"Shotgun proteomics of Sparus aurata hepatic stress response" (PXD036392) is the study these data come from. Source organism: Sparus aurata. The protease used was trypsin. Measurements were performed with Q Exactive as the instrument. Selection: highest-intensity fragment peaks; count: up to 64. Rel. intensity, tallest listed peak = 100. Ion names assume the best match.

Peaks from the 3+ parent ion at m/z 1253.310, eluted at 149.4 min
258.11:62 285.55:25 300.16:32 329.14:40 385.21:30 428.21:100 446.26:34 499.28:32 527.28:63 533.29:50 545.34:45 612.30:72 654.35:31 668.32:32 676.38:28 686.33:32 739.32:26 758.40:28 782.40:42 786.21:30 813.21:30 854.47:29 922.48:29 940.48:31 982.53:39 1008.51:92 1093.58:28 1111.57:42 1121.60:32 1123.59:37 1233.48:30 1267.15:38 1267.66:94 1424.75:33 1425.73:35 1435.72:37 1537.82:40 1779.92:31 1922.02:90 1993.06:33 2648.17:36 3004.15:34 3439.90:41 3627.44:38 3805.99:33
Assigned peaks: 446.26 (y4) | 533.29 (y5 +S) | 854.47 (y8 +HLA) | 982.53 (y9 +Q) | 1111.57 (y10 +E) | 1424.75 (y13 +EAL) | 1537.82 (y14 +L) | 1922.02 (y18) | 1993.06 (y19 +A) | 1267.15 (y24++) | 300.16 (b3 +VAE) | 428.21 (b4 +Q) | 527.28 (b5 +V) | 940.48 (b9) | 1093.58 (y10-H2O) | 922.48 (b9-H2O) | 499.28 (a5) | 329.14 (int. AEQ) | 385.21 (int. VGID) | 612.30 (int. PDLSQA) | 1267.66 (y24++ M+1)
What it could be: {"VAEQVGIDQGDIPDLSQAPSSLLEALEQHLASLEGK": 0.90}
Calculated monoisotopic mass: 3756.9058 Da | Share of listed intensity explained: 52% | Bond coverage: 14 of 35 | From protein: Phosphatidylinositol-binding clathrin assembly protein (si:ch211-200p22.4, A0A671W062) | Neutral mass: 3756.908 Da